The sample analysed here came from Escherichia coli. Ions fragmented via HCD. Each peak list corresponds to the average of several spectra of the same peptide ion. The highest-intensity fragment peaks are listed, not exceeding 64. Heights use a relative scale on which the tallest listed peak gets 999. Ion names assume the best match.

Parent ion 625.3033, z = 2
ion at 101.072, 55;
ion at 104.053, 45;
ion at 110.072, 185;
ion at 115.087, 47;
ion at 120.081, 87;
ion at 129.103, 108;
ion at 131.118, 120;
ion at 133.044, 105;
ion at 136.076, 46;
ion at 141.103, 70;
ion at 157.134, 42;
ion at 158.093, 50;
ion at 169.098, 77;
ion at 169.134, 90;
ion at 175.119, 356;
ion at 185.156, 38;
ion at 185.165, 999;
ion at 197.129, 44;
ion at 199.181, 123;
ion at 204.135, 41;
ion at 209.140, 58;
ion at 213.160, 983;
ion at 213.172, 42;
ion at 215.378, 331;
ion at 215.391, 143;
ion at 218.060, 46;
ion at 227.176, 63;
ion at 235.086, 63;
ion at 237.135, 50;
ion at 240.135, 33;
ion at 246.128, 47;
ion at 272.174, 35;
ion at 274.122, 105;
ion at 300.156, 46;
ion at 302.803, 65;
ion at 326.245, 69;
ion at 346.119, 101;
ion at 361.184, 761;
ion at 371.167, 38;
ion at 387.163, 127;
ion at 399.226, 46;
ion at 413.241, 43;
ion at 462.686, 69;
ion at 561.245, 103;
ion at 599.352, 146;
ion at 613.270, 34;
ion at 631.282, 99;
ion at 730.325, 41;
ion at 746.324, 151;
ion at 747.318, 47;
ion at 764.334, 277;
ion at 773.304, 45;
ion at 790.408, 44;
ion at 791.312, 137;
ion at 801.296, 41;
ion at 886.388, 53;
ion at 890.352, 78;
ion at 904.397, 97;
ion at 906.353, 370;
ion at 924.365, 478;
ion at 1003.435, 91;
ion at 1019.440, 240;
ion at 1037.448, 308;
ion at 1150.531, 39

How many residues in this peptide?
It has 10 residues.

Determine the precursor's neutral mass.
Computed: 1248.592 Da. Method: (m/z − 1.00728) × 2.

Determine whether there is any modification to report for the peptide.
Yes. Reportable: carbamidomethylation on C4 and dioxidation on W7.

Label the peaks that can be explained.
{"185.165": "a2", "213.160": "b2", "361.184": "y3", "924.365": "y7", "906.353": "y7-18", "175.119": "y1", "1037.448": "y8", "764.334": "y6", "1019.440": "y8-18", "746.324": "y6-18", "199.181": "int(LI-28)", "274.122": "int(IC(+57.02))", "133.044": "Imm-C(cam)", "561.245": "y4-18", "346.119": "int(C(+57.02)GQ)", "462.686": "y7^2+", "326.245": "b3", "227.176": "int(LI)", "101.072": "Imm-Q", "158.093": "y1-17", "246.128": "int(IC(+57.02)-28)", "747.318": "y6-18 isotope", "218.060": "int(C(+57.02)G)", "1150.531": "y9"}

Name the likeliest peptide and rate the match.
VLIC(+57.02)GQW(+31.99)GER
Conf.: confident